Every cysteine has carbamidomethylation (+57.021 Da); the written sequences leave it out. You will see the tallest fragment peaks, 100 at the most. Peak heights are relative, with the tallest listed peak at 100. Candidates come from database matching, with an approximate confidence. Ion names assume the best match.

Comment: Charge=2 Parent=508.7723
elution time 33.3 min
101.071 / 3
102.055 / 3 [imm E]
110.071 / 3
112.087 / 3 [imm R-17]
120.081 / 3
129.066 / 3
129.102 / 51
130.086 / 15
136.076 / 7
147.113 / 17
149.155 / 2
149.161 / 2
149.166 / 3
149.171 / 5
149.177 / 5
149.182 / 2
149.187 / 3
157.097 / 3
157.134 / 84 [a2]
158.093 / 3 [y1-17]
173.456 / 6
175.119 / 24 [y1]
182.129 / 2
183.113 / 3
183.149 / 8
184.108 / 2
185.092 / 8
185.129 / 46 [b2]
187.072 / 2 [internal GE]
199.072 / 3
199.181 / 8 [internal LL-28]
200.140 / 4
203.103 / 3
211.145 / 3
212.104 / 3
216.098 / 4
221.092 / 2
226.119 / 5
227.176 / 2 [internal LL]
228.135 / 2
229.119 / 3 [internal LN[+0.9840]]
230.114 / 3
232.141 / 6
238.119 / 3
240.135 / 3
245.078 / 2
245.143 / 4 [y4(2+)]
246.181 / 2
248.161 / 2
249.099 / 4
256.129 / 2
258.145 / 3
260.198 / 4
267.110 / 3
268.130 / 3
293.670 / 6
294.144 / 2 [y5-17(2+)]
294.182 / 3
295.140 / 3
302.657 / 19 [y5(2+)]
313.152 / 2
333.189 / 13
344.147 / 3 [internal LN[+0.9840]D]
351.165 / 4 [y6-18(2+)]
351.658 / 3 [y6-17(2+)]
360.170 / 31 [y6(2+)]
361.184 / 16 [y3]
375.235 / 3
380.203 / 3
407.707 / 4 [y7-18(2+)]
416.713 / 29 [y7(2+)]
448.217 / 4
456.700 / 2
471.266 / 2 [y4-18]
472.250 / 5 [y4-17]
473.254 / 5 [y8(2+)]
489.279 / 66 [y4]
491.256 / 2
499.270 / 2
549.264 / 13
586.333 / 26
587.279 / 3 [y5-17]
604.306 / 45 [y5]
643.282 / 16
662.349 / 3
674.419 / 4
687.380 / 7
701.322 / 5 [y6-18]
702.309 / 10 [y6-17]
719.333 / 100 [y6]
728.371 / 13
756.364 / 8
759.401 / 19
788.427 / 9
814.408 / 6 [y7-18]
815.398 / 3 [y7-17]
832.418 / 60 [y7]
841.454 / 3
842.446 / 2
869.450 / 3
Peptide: ALLN[+0.9840]DKGER (secure)
Calculated monoisotopic mass: 1015.5298 Da | Intensity explained: 60% | Bond coverage: 7 of 8 | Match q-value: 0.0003

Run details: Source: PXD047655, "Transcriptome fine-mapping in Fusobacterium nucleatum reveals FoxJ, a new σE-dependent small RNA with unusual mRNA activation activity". The sample material stems from Fusobacterium nucleatum subsp. nucleatum ATCC 23726. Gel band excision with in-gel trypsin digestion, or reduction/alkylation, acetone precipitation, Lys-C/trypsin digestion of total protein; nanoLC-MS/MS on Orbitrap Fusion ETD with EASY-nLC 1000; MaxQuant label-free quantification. Experimental condition: strain: ATCC 23726; material: cells; genome: NZ_CP028109.1. The protease here was trypsin. Instrument: Orbitrap Fusion (fragmentation by HCD).